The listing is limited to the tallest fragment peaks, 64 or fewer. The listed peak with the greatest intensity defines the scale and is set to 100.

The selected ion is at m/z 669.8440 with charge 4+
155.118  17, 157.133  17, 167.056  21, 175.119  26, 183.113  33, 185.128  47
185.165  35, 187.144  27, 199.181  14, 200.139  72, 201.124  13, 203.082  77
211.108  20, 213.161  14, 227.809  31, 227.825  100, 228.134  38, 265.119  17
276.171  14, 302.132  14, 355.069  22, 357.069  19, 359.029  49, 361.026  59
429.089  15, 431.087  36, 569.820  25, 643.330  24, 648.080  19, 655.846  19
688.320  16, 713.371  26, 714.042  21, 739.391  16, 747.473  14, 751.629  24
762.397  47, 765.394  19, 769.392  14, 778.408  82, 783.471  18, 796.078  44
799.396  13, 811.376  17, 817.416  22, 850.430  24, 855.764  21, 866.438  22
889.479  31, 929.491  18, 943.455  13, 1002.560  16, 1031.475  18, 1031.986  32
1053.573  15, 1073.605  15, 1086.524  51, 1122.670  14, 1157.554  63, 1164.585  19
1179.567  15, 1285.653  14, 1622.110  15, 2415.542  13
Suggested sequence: LNGDTGRNIFGFVKAGYTFNETVR
Reliability: 0.90
PTMs: none | Formula: C120H182N34O36 | Monoisotopic mass: 2675.3456 Da | Precursor mass error: +0.5 ppm | Share of listed intensity explained: 21% | Neutral mass: 2675.347 Da | Residues whose order the peaks leave open: L1-N2, G3-V13, G16-Y17, F19-V23
What each peak is:
200.139	a2
1157.554	y10
1086.524	y9
228.134	b2
175.119	y1
643.330	y11^2
866.438	y7
211.108	b2-NH3
765.394	y6
811.376	b8-NH3
1285.653	y11

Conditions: The sample is from Campylobacter jejuni. The sample: material: bacterial colonies isolated from retail chicken meat; medium: selective agar, microaerobic, 37 °C; extract: whole-cell lysate, in-gel trypsin digest. The digestion used trypsin. Measurements were performed with Orbitrap Exploris 240 as the instrument.